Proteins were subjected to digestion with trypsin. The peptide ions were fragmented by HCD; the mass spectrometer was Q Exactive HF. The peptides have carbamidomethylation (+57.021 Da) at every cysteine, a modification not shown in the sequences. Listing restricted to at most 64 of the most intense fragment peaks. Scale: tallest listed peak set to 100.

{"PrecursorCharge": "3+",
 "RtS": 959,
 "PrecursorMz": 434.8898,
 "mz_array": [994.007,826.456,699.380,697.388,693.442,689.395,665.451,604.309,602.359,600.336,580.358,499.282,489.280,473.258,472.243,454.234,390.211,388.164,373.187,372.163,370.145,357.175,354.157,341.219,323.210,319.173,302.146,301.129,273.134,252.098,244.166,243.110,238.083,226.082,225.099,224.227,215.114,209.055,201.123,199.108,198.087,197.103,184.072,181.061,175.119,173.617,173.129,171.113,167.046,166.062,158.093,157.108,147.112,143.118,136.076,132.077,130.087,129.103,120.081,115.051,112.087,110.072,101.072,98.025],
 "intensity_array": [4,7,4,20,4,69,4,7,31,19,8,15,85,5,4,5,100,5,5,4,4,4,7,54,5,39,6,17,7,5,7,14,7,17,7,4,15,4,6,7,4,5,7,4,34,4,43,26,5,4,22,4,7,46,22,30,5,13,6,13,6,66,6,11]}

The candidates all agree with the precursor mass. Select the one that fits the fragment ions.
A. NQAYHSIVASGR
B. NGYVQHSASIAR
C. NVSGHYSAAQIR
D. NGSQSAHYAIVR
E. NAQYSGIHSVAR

The answer is A.

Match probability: 99%
Matched peaks: 175.119: y(1) | 319.173: y(3) | 390.211: y(4) | 489.280: y(5) | 602.359: y(6) | 689.395: y(7) | 826.456: y(8) | 243.110: b(2) | 157.108: y(1)-H2O | 158.093: y(1)-NH3 | 302.146: y(3)-NH3 | 373.187: y(4)-NH3 | 225.099: b(2)-H2O | 226.082: b(2)-NH3 | 215.114: a(2) | 143.118: int. VA-CO | 171.113: int. VA | 173.129: int. SI-CO | 201.123: int. SI | 273.134: int. YH-CO | 301.129: int. YH | 388.164: int. YHS | 101.072: imm Q | 110.072: imm H | 112.087: imm R-NH3 | 136.076: imm Y